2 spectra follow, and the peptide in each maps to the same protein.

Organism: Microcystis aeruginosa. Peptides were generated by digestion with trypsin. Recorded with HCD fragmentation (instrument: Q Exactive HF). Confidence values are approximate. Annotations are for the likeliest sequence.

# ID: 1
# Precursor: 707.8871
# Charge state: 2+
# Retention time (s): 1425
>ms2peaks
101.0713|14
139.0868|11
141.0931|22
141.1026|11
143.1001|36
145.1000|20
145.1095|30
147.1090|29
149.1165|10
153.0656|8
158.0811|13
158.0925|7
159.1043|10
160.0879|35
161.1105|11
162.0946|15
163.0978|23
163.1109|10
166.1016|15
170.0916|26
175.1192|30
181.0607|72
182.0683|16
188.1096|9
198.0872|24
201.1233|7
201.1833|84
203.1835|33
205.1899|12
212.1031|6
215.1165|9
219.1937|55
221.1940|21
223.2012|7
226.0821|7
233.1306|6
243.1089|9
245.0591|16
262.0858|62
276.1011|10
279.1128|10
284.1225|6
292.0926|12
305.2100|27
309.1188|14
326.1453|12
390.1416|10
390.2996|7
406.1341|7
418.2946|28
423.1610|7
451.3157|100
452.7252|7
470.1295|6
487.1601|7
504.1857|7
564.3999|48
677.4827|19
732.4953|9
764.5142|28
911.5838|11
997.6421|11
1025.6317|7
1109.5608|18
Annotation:
101.0713 → Q immonium
198.0872 → b_2-CH4SO
245.0591 → b_2-NH3
262.0858 → b_2
305.2100 → tag ion
326.1453 → b_3-CH4SO
390.1416 → b_3
451.3157 → y_1
487.1601 → b_4-NH3
504.1857 → b_4
564.3999 → y_2
677.4827 → y_3
764.5142 → y_4
911.5838 → y_5
1025.6317 → y_6
Proposed peptides:
1. NM(ox)QNFSLLK(itraq8) [firm]

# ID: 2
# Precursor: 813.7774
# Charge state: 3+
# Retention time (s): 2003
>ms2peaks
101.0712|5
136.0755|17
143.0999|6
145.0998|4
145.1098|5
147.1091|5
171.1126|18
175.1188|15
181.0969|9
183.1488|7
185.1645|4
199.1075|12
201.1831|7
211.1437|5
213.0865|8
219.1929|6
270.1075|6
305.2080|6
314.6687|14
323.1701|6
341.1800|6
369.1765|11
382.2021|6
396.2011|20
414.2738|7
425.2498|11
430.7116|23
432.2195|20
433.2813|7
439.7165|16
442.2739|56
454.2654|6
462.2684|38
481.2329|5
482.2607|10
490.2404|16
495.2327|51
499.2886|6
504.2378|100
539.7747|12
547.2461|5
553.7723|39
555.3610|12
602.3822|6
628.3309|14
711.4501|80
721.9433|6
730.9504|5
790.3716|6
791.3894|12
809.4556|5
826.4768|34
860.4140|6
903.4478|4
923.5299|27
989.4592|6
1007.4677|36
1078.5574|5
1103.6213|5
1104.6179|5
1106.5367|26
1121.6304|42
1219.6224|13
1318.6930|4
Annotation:
136.0755 → Y immonium
171.1126 → int. IG
175.1188 → y_1
181.0969 → int. PT-H2O
183.1488 → int. IP-CO
199.1075 → int. PT
211.1437 → int. IP
213.0865 → int. PN(deam)
270.1075 → int. PN(deam)G
314.6687 → b_3++
369.1765 → int. PN(deam)GV
396.2011 → b_4++
414.2738 → a_1
425.2498 → y_4-NH3
430.7116 → b_5-H2O++
439.7165 → b_5++
442.2739 → b_1
462.2684 → y_9++
482.2607 → int. PN(deam)GVI
495.2327 → b_6-H2O++
499.2886 → b_2
504.2378 → b_6++
553.7723 → b_7++
555.3610 → y_5
628.3309 → b_3
711.4501 → y_7
791.3894 → b_4
809.4556 → y_8-NH3
826.4768 → y_8
860.4140 → b_5-H2O
923.5299 → y_9
989.4592 → b_6-H2O
1007.4677 → b_6
1103.6213 → y_11-H2O
1104.6179 → y_11-H2O isotope
1106.5367 → b_7
1121.6304 → y_11
1219.6224 → b_8
1318.6930 → b_9
Proposed peptides:
1. (itraq8)-HGEYSEVLVPTPN(deam)GVIPIGR [firm]

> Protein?
Carboxysome formation protein (ccmA, B0JPE1).

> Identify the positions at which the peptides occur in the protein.
HGEYSEVLVPTPNGVIPIGR (79-98), NMQNFSLLK (194-202).

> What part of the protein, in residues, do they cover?
A total of 29 of 351 residues (8%).